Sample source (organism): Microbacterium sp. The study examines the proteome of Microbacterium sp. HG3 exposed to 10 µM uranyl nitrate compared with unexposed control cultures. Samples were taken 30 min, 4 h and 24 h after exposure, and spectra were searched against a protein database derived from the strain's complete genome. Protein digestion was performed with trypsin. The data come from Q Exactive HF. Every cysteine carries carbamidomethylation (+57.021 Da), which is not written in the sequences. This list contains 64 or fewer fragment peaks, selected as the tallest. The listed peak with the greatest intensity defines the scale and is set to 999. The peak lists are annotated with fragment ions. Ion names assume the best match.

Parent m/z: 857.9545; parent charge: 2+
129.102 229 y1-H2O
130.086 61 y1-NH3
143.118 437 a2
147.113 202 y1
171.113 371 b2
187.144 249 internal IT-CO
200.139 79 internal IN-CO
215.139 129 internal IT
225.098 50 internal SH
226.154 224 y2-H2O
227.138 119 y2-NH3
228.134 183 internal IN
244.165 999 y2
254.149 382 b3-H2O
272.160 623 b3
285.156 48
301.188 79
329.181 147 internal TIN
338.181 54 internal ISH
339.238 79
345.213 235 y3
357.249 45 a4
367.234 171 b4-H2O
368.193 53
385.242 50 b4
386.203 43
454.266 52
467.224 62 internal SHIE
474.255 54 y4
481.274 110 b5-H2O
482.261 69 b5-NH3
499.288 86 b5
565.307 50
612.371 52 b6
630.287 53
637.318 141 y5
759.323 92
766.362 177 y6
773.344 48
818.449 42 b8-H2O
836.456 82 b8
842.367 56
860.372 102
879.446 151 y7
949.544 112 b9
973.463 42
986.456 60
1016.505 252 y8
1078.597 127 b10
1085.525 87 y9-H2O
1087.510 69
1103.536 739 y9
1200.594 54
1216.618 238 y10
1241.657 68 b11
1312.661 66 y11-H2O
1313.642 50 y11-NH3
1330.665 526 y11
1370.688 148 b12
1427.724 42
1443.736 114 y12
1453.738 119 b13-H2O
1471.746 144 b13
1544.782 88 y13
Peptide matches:
- GITINISHIEYETPK | almost certain
Intensity explained: 90%
Precursor neutral mass: 1713.894 Da
Stretches of unproven order: G1-I2